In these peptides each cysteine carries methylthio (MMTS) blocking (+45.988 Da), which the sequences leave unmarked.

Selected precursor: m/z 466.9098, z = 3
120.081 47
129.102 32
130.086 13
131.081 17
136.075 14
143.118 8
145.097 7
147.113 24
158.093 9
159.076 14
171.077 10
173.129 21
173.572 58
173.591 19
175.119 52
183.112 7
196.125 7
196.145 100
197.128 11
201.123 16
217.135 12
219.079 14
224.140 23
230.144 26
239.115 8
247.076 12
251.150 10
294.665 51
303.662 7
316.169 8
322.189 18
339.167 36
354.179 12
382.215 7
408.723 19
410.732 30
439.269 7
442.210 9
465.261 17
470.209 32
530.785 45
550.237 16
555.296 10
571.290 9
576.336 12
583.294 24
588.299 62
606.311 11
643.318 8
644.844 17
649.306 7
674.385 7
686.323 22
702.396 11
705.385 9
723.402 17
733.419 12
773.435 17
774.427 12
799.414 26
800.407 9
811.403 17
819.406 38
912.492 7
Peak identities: nothing assigned
Candidate: no reliable match
Precursor neutral mass: 1397.708 Da

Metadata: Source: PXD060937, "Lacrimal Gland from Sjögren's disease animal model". The sample analysed here came from Mus musculus. Lacrimal glands lysed in 8 M urea buffer, sonicated; 200 µg protein digested with trypsin/Lys-C on S-Trap; nanoLC (C18, 120 min gradient) on Orbitrap Fusion, DDA top-20 HCD, label-free quantitation. Recorded for this sample: material: lacrimal gland; strain: BALB/c; health: healthy control; time: 38 weeks of age; extract: urea lysate, S-Trap tryptic digest. Enzyme: trypsin. Acquisition: HCD on Orbitrap Fusion ETD.